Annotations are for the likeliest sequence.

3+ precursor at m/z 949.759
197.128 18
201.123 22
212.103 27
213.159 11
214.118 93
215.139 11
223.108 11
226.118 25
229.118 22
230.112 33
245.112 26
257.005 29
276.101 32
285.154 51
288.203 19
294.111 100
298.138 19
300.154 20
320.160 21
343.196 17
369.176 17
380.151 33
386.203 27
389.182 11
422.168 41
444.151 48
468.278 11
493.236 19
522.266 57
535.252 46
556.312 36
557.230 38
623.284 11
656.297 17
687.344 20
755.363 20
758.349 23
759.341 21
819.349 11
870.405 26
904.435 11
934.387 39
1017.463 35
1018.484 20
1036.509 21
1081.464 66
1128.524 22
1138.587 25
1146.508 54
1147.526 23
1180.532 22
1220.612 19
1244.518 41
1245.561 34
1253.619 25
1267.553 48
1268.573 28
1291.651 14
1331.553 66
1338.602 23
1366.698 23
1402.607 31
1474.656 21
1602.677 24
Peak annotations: 294.111 y2 +M[+15.9949]Q, 422.168 y4 +GA, 535.252 y5 +I, 934.387 y8 +D[+21.9819]YV, 1081.464 y9 +F, 1244.518 y10 +Y, 1331.553 y11 +S, 1402.607 y12 +A, 1602.677 y14 +EA, 214.118 b2 +NV, 285.154 b3 +A, 386.203 b4 +T, 556.312 b6 +GL, 687.344 b7 +M, 1146.508 b12, 1245.561 b13 +V, 230.112 y2-CH4SO, 276.101 y2-H2O, 1017.463 y9-CH4SO, 1180.532 y10-CH4SO, 1267.553 y11-CH4SO, 1338.602 y12-CH4SO, 369.176 b4-NH3, 201.123 internal VE-CO, 213.159 internal VI, 229.118 internal VE, 300.154 internal AVE, 343.196 internal ATGL, 389.182 internal GLMS
Rank 1: NVATGLMSADDAVEAASYFDYVIGAM[+15.9949]Q and a sodium ion in place of a proton (+21.982 Da), position not fixed by the fragments [fairly high]
Observed mass: 2846.255 Da

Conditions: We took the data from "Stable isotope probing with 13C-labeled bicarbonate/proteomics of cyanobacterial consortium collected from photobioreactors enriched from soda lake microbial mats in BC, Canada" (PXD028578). Sample details: organism: cyanobacterial consortium (Candidatus Phormidium alkaliphilum with heterotrophic bacteria); material: cell pellet; treatment: 13C-bicarbonate (2% 13C); setting: stirred photobioreactor, 16:8 h light:dark. Digestion was done with trypsin. Instrument: Q Exactive; fragmentation: HCD.